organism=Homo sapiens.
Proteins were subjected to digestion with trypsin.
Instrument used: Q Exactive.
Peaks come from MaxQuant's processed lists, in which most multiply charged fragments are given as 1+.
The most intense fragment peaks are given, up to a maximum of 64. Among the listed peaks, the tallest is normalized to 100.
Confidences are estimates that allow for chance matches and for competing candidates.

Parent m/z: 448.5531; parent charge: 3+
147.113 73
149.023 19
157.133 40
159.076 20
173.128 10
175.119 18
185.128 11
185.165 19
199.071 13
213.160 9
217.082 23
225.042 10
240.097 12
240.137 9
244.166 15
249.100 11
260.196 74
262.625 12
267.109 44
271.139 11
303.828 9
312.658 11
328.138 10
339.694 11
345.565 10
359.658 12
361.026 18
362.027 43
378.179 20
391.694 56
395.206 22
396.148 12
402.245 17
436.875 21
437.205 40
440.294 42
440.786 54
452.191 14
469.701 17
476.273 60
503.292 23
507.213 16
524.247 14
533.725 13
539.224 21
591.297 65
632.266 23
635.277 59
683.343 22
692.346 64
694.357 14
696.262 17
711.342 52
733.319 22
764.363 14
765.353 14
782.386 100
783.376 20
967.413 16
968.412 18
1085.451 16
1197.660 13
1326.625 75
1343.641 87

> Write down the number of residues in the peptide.
Residue count: 11.

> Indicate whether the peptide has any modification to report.
No, none to report.

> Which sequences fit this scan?
KEHEQTDSEIK (prob. 99%)

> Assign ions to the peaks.
* 147.113 = y1
* 240.137 = b2-H2O
* 260.196 = y2
* 262.625 = b4(2+)
* 378.179 = b3-NH3
* 395.206 = b3
* 396.148 = internal-EHE
* 469.701 = b8-NH3(2+)
* 476.273 = y4
* 507.213 = b4-NH3
* 524.247 = b4
* 533.725 = b9-H2O(2+)
* 591.297 = y5
* 635.277 = b5-NH3
* 692.346 = y6
* 1343.641 = prec

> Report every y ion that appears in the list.
y1, y2, y4, y5 and y6.

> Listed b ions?
b3 and b4.

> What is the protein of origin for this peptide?
Thyroid receptor-interacting protein 11 (TRIP11, Q15643), residues 1386 to 1396.